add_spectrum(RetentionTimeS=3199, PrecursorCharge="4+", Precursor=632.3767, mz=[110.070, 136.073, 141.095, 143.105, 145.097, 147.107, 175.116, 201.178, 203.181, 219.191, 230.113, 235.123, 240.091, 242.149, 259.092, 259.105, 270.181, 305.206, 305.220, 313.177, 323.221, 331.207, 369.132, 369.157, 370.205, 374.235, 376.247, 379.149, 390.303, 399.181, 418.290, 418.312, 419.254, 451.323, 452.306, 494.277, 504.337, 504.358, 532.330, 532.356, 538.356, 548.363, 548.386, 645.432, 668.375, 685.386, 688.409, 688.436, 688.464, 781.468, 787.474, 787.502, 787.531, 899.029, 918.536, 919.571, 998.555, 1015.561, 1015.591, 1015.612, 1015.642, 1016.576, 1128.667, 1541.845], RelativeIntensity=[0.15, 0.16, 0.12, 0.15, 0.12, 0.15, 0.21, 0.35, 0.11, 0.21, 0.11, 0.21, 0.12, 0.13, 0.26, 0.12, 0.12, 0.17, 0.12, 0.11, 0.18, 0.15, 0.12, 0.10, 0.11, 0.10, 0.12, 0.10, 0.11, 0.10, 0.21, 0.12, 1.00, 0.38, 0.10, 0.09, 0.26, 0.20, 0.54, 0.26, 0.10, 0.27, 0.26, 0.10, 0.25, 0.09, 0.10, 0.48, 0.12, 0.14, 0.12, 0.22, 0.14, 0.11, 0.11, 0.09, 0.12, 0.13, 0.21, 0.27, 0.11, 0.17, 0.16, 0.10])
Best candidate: (+304.21)-NIVGVILQQELPHLSHLGVR
Reliability: 0.99
Chemical formula: C107[13C]7H192N33[15N]O30
Precursor mass error: +1.1 ppm
Order taken from the database: V3-G4, I6-E10, S15-L17, G18-V19
Fragment ions:
imm H: 110.070
y(1): 175.116
IVG internal: 270.181
y(3): 331.207
b(1): 419.254
a(2): 504.337
b(2): 532.330
y(6): 668.375
b(4): 688.436
y(7): 781.468
b(5): 787.502
y(8): 918.536
y(9)-NH3: 998.555
y(9): 1015.591
y(10): 1128.667

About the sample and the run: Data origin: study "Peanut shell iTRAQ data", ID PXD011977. Sample source (organism): Arachis hypogaea. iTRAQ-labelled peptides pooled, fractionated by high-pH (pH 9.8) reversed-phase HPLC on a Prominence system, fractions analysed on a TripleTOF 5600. The sample was digested using trypsin. Measured on TripleTOF 5600.